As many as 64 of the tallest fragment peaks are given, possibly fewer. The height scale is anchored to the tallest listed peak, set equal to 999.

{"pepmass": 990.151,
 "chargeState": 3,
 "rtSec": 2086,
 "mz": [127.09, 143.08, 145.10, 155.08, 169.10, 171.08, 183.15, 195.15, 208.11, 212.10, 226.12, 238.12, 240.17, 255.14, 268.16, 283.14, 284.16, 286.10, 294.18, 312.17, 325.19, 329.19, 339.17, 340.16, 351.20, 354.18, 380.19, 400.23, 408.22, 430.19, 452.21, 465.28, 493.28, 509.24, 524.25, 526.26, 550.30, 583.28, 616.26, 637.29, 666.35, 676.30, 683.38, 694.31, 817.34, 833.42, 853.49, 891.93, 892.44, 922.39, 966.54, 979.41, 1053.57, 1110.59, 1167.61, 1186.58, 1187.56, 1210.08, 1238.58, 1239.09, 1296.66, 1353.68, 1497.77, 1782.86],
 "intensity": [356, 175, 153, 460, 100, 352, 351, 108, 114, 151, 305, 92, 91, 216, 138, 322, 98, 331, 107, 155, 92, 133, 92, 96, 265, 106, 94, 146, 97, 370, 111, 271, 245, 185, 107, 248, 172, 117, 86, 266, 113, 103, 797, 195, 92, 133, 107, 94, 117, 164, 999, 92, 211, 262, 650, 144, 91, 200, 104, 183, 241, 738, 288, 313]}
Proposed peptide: no reliable match
Observed mass: 2967.431 Da

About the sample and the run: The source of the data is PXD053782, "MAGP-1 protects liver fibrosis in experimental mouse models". Organism(s): Mus musculus. Experimental condition: material: liver extracellular matrix scaffold; genotype: wild type (Mfap2+/+ littermate); treatment: carbon tetrachloride (CCl4) injection; time: 8 weeks of CCl4; extract: decellularized insoluble matrix, in-solution digest. Protease used: trypsin. MS/MS on LTQ Orbitrap Elite, fragmentation by HCD.